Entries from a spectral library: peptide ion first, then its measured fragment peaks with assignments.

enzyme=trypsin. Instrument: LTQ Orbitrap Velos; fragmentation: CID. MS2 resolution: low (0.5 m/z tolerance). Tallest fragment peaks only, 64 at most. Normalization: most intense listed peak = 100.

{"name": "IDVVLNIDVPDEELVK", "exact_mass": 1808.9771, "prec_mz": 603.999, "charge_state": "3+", "peaks": [
  {"x": 288.2, "abundance": 7},
  {"x": 328.2, "abundance": 6, "ion": "b3"},
  {"x": 346.1, "abundance": 8},
  {"x": 362.2, "abundance": 6},
  {"x": 375.2, "abundance": 39},
  {"x": 376.3, "abundance": 6},
  {"x": 415.3, "abundance": 100, "ion": "y7(2+)"},
  {"x": 441.5, "abundance": 9},
  {"x": 459.1, "abundance": 30},
  {"x": 460.2, "abundance": 6},
  {"x": 464.7, "abundance": 10, "ion": "y8(2+)"},
  {"x": 491.4, "abundance": 33, "ion": "b9(2+)"},
  {"x": 522.3, "abundance": 74, "ion": "y9(2+)"},
  {"x": 523.3, "abundance": 16},
  {"x": 540.4, "abundance": 12, "ion": "b5"},
  {"x": 544.3, "abundance": 11},
  {"x": 554.3, "abundance": 10},
  {"x": 568.5, "abundance": 8},
  {"x": 569.5, "abundance": 8},
  {"x": 572.3, "abundance": 55},
  {"x": 573.3, "abundance": 14},
  {"x": 579.0, "abundance": 27, "ion": "y10(2+)"},
  {"x": 585.4, "abundance": 10},
  {"x": 586.3, "abundance": 34},
  {"x": 587.3, "abundance": 24},
  {"x": 589.6, "abundance": 6},
  {"x": 591.9, "abundance": 6},
  {"x": 594.9, "abundance": 29},
  {"x": 635.4, "abundance": 89},
  {"x": 636.4, "abundance": 32},
  {"x": 637.5, "abundance": 7},
  {"x": 654.4, "abundance": 24, "ion": "b6"},
  {"x": 655.5, "abundance": 6, "ion": "b6 isotope"},
  {"x": 667.4, "abundance": 9},
  {"x": 685.3, "abundance": 46},
  {"x": 686.5, "abundance": 13},
  {"x": 692.3, "abundance": 7, "ion": "y12(2+)"},
  {"x": 732.5, "abundance": 7, "ion": "y6"},
  {"x": 733.6, "abundance": 8},
  {"x": 743.5, "abundance": 9},
  {"x": 748.5, "abundance": 49},
  {"x": 749.5, "abundance": 15},
  {"x": 767.6, "abundance": 11, "ion": "b7"},
  {"x": 770.6, "abundance": 7},
  {"x": 775.7, "abundance": 6},
  {"x": 783.1, "abundance": 7},
  {"x": 791.6, "abundance": 11, "ion": "y14(2+)"},
  {"x": 814.6, "abundance": 8},
  {"x": 819.8, "abundance": 20},
  {"x": 820.5, "abundance": 10},
  {"x": 829.4, "abundance": 98, "ion": "y7"},
  {"x": 830.5, "abundance": 30, "ion": "y7 isotope"},
  {"x": 832.5, "abundance": 37, "ion": "b15(2+)"},
  {"x": 833.5, "abundance": 8},
  {"x": 848.6, "abundance": 14},
  {"x": 861.6, "abundance": 11},
  {"x": 882.5, "abundance": 45, "ion": "b8"},
  {"x": 883.5, "abundance": 18, "ion": "b8 isotope"},
  {"x": 919.4, "abundance": 7},
  {"x": 981.5, "abundance": 27, "ion": "b9"},
  {"x": 982.6, "abundance": 16, "ion": "b9 isotope"},
  {"x": 990.6, "abundance": 13},
  {"x": 991.7, "abundance": 8},
  {"x": 1043.6, "abundance": 12, "ion": "y9"}
]}
Certainty: 0.99

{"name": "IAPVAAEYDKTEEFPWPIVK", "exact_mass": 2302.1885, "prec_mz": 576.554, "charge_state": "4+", "peaks": [
  {"x": 370.4, "abundance": 67, "ion": "y6(2+)"},
  {"x": 371.2, "abundance": 4},
  {"x": 434.5, "abundance": 4},
  {"x": 444.0, "abundance": 7},
  {"x": 456.4, "abundance": 11, "ion": "y4"},
  {"x": 457.4, "abundance": 4, "ion": "y4 isotope"},
  {"x": 460.7, "abundance": 3},
  {"x": 461.4, "abundance": 4},
  {"x": 463.3, "abundance": 3},
  {"x": 473.4, "abundance": 4},
  {"x": 493.5, "abundance": 3},
  {"x": 503.5, "abundance": 3},
  {"x": 513.2, "abundance": 7},
  {"x": 522.6, "abundance": 10},
  {"x": 523.4, "abundance": 5},
  {"x": 530.9, "abundance": 33},
  {"x": 532.4, "abundance": 3},
  {"x": 548.5, "abundance": 3},
  {"x": 551.5, "abundance": 3},
  {"x": 554.8, "abundance": 3},
  {"x": 555.4, "abundance": 6},
  {"x": 558.2, "abundance": 6},
  {"x": 559.4, "abundance": 10},
  {"x": 564.4, "abundance": 4},
  {"x": 567.6, "abundance": 6},
  {"x": 607.6, "abundance": 3},
  {"x": 612.4, "abundance": 3},
  {"x": 617.2, "abundance": 15},
  {"x": 618.0, "abundance": 12},
  {"x": 636.2, "abundance": 3},
  {"x": 642.5, "abundance": 8, "ion": "y5"},
  {"x": 643.6, "abundance": 4, "ion": "y5 isotope"},
  {"x": 645.1, "abundance": 11, "ion": "b12(2+)"},
  {"x": 650.5, "abundance": 3},
  {"x": 652.5, "abundance": 7, "ion": "b7"},
  {"x": 653.6, "abundance": 3, "ion": "b7 isotope"},
  {"x": 677.2, "abundance": 3},
  {"x": 687.5, "abundance": 3},
  {"x": 691.1, "abundance": 15},
  {"x": 695.6, "abundance": 7},
  {"x": 700.3, "abundance": 5},
  {"x": 701.1, "abundance": 6},
  {"x": 705.4, "abundance": 3},
  {"x": 707.4, "abundance": 87, "ion": "y18(3+)"},
  {"x": 708.6, "abundance": 4},
  {"x": 709.6, "abundance": 100, "ion": "b13(2+)"},
  {"x": 710.5, "abundance": 13},
  {"x": 719.9, "abundance": 5},
  {"x": 726.6, "abundance": 4},
  {"x": 730.9, "abundance": 3},
  {"x": 739.6, "abundance": 53, "ion": "y6"},
  {"x": 740.6, "abundance": 24, "ion": "y6 isotope"},
  {"x": 741.6, "abundance": 4},
  {"x": 744.8, "abundance": 4},
  {"x": 745.6, "abundance": 4},
  {"x": 766.3, "abundance": 3},
  {"x": 769.1, "abundance": 6},
  {"x": 774.2, "abundance": 4},
  {"x": 783.2, "abundance": 30, "ion": "b14(2+)"},
  {"x": 784.0, "abundance": 7},
  {"x": 808.4, "abundance": 3},
  {"x": 826.8, "abundance": 12, "ion": "y13(2+)"},
  {"x": 921.6, "abundance": 11},
  {"x": 922.6, "abundance": 5}
]}
Certainty: 0.99